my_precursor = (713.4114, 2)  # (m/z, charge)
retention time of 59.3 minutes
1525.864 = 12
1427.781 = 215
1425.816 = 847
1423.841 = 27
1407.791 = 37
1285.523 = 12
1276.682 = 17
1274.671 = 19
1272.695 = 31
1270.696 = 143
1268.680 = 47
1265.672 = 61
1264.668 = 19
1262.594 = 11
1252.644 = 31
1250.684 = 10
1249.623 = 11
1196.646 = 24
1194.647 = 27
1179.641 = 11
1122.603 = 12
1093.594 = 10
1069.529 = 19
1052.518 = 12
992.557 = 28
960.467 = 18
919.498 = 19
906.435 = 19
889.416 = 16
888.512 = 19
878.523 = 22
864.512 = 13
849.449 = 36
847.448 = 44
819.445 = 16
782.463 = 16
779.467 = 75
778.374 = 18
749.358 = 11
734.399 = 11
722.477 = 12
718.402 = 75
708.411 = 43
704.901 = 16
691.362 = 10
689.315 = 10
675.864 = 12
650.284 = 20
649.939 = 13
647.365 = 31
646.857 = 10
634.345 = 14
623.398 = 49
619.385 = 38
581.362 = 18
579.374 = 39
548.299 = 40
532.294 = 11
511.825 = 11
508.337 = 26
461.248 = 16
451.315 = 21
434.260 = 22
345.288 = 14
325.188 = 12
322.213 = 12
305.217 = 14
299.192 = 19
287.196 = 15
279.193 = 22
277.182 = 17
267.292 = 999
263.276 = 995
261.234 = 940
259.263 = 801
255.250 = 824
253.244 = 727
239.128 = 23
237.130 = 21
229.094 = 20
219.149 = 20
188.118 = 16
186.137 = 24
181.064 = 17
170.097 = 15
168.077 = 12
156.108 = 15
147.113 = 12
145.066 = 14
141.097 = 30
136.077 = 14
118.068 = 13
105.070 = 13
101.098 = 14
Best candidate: [+304.2071]-ENVAEAGK[+304.2071] (very likely)
Modified residues: a TMTpro tag on the N-terminus and a TMTpro tag on K8
Precursor error: -2.7 ppm
Cleavages seen: 7 of 7
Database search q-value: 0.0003
Fragment assignments:
mz,ion
434.260,b1
451.315,y1
508.337,y2
548.299,b2
579.374,y3
619.385,a3
647.365,b3
704.901,parent-NH3++
708.411,y4
718.402,b4
779.467,y5
819.445,a5
847.448,b5
878.523,y6
992.557,y7
1425.816,parent

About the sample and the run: The sample was sourced from Cricetulus griseus. The proteins underwent trypsin digestion. Spectra were acquired on timsTOF Pro.